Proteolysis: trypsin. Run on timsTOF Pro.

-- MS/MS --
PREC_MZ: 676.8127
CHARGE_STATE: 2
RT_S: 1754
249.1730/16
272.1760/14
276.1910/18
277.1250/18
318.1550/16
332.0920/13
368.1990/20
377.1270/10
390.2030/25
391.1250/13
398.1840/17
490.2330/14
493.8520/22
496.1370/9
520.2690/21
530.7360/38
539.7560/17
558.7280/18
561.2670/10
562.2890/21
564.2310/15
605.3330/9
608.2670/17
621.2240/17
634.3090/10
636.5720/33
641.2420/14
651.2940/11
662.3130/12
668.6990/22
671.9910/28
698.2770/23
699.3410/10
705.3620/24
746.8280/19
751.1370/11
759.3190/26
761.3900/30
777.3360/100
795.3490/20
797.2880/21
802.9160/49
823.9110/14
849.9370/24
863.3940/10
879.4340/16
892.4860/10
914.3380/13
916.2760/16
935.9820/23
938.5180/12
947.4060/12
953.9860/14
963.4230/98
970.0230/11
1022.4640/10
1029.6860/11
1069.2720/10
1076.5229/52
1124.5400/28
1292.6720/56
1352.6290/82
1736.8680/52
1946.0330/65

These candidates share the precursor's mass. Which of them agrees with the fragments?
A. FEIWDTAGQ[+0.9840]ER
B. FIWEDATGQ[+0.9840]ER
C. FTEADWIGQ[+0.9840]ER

Answer: A

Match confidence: strong
Annotation: b3 (390.20), y4 (490.23), y5 (561.27), y6 (662.31), y7-H2O (759.32), y7 (777.34), b7 (863.39), y8 (963.42)